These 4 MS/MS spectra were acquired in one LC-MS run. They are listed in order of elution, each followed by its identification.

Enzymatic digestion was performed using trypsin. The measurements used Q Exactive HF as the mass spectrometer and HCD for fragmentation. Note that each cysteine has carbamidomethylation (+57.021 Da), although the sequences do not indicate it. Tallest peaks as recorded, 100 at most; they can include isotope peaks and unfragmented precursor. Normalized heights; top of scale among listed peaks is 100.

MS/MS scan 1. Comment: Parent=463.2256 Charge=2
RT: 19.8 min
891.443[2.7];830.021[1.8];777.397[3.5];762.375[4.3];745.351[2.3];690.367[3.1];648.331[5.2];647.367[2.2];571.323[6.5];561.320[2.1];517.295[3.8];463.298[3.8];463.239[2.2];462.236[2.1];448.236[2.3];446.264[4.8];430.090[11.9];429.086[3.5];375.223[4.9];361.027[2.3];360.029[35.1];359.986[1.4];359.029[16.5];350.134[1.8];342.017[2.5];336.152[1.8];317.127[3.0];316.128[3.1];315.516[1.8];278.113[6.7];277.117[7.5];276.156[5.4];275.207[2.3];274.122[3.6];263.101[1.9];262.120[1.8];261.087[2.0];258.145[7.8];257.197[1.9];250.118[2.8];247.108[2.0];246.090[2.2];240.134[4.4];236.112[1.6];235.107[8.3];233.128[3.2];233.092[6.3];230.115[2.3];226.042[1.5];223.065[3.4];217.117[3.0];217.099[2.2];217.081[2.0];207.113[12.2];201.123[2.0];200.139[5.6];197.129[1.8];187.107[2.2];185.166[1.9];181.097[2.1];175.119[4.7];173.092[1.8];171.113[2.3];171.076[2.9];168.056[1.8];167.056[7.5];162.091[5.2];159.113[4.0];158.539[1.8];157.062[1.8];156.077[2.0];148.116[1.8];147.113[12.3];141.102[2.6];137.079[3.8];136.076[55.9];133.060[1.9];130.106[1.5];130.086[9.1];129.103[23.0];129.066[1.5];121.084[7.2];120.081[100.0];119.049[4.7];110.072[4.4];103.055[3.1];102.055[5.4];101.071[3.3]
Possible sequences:
#1 YNMAAVEK, probability 0.99
Molecular formula: C40H64N10O13S
Theoretical neutral mass: 924.4375 Da
Explained intensity: 32%
Stretches of unproven order: none
Assignments: imm. E = 102.055 | y1-H2O = 129.103 | y1-NH3 = 130.086 | y1-H2O isotope = 130.106 | imm. Y = 136.076 | imm. Y isotope = 137.079 | y1 = 147.113 | y1 isotope = 148.116 | a2 = 250.118 | y2-H2O = 258.145 | b2-NH3 = 261.087 | internal-MAA = 274.122 | y2 = 276.156 | b2 = 278.113 | internal-NMA = 317.127 | y3 = 375.223 | y4 = 446.264 | y5 = 517.295 | y6 = 648.331 | y7-NH3 = 745.351 | y7 = 762.375

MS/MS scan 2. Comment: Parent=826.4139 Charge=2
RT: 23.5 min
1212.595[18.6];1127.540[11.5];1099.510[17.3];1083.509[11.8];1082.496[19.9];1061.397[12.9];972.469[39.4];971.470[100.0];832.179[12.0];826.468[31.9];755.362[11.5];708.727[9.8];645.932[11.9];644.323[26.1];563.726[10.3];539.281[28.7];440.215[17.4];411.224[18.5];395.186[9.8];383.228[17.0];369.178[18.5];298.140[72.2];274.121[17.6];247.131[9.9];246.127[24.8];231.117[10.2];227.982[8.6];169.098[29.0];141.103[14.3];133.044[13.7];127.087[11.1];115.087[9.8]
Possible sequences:
#1 AAPAEIQPETPEEAAK, probability 0.90
Molecular formula: C71H114N18O27
Theoretical neutral mass: 1650.8101 Da
Explained intensity: 43%
Stretches of unproven order: P3-E5, P8-T10, P11-K16
Assignments: a2 = 115.087 | b5 = 440.215 | internal-PAEIQ = 539.281 | y6 = 644.323 | y14++ = 755.362 | y9 = 971.470 | y9 isotope = 972.469 | y10-NH3 = 1082.496 | y10 = 1099.510 | y11 = 1212.595

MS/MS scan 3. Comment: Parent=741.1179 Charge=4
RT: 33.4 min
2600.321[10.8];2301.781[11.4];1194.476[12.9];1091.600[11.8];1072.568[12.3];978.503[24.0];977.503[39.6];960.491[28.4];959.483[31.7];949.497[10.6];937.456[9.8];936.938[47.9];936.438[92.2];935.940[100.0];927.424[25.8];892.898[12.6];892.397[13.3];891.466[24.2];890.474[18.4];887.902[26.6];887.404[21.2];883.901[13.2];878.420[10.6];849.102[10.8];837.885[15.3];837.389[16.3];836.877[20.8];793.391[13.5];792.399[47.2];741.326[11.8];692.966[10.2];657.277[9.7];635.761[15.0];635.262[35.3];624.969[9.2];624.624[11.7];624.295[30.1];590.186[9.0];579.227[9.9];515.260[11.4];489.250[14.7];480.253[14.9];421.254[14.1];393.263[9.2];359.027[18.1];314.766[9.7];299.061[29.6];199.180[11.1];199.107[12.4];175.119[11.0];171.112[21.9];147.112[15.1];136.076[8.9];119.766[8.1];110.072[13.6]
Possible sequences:
#1 VLAHPASVDSIPTSANQEDHVSMGTIGAR at M+1, probability 0.90
Molecular formula: C124H202N38O44S
Theoretical neutral mass: 2959.4458 Da
Explained intensity: 65%
Stretches of unproven order: V1-H4, P5-D9, S14-H20, S22-A28
Assignments: imm. H = 110.072 | internal-IG = 171.112 | y1 = 175.119 | internal-PT = 199.107 | b4 = 421.254 | b10-H2O++ = 480.253 | b10++ = 489.250 | y18+++ = 624.295 | y18+++ isotope = 624.624 | y8 = 792.399 | y16++ = 836.877 | y17-H2O++ = 878.420 | y17++ = 887.404 | y17++ isotope = 887.902 | b9 = 890.474 | y9 = 891.466 | y18-NH3++ = 927.424 | y18++ = 935.940 | y18++ isotope = 936.438 | y18++ 2nd isotope = 936.938 | b10-H2O = 959.483 | b10-H2O isotope = 960.491 | b10 = 977.503 | b10 isotope = 978.503 | b11-H2O = 1072.568

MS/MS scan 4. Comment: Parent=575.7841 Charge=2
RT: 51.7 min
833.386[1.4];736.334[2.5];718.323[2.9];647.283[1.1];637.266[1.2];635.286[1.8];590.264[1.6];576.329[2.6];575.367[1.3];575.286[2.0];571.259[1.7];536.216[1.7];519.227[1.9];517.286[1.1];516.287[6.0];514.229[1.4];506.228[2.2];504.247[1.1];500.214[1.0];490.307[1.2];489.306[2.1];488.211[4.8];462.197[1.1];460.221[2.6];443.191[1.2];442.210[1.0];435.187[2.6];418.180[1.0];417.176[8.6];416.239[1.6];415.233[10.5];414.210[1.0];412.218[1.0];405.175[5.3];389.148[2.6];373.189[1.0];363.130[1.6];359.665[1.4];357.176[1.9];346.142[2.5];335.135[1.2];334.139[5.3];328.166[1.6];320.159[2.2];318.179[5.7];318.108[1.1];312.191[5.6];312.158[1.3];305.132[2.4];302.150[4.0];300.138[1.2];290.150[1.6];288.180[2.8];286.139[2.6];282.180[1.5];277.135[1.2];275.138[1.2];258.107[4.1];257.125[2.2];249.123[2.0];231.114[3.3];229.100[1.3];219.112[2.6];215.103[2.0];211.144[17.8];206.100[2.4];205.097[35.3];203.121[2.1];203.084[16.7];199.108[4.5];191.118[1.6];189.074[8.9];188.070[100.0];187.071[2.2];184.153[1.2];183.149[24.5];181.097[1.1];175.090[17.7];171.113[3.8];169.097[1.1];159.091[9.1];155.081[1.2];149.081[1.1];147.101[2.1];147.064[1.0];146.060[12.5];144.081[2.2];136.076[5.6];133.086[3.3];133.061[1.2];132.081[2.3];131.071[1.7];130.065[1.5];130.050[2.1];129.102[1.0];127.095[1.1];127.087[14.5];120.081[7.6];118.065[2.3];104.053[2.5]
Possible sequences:
#1 AMVDAFTPIW, probability 0.99
Molecular formula: C55H79N11O14S
Theoretical neutral mass: 1149.5529 Da
Explained intensity: 35%
Stretches of unproven order: A1-M2
Assignments: imm. M = 104.053 | imm. F = 120.081 | imm. W = 159.091 | a2 = 175.090 | b2 = 203.084 | y1 = 205.097 | y1 isotope = 206.100 | internal-VDA = 286.139 | b3 = 302.150 | internal-TPI = 312.191 | y2 = 318.179 | internal-AFT = 320.159 | internal-DAF = 334.139 | internal-MVD = 346.142 | y3 = 415.233 | y3 isotope = 416.239 | b4 = 417.176 | b4 isotope = 418.180 | internal-DAFT = 435.187 | a5 = 460.221 | b5 = 488.211 | y4 = 516.287 | y4 isotope = 517.286 | b6 = 635.286 | b7-H2O = 718.323 | b7 = 736.334 | b8 = 833.386